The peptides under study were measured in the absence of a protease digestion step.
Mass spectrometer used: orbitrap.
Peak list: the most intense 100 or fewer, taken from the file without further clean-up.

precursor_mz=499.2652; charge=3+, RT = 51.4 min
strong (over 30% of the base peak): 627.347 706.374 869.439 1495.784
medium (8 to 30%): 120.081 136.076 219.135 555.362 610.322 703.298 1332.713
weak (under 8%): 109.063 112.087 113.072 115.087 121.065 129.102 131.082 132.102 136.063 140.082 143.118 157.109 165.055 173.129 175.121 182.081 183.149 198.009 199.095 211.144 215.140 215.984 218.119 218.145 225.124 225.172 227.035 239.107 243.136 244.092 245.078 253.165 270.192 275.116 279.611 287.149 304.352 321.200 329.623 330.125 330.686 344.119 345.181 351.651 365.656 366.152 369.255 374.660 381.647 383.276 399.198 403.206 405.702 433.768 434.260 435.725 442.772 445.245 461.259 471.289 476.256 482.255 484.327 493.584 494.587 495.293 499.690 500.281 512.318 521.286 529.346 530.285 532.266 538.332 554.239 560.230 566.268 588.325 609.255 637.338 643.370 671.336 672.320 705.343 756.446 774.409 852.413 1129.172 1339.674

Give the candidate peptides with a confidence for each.
RLLEDFRNNRY (0.99)

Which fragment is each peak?
112.087 R-NH3 immonium, 120.081 F immonium, 136.076 Y immonium, 182.081 y1+, 215.140 int LE-CO, 225.124 int LE-H2O, 243.136 int LE, 245.078 int ED, 253.165 b2-NH3+, 270.192 b2+, 383.276 b3+, 484.327 a4+, 493.584 precursor-NH3+++, 495.293 b4-NH3+, 512.318 b4+, 532.266 int FRNN, 566.268 y4+, 610.322 b5-NH3+, 627.347 b5+, 705.343 y5-NH3+, 774.409 b6+, 852.413 y6-NH3+, 869.439 y6+, 1339.674 y10+, 1495.784 precursor+

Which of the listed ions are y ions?
y1, y4, y6 and y10.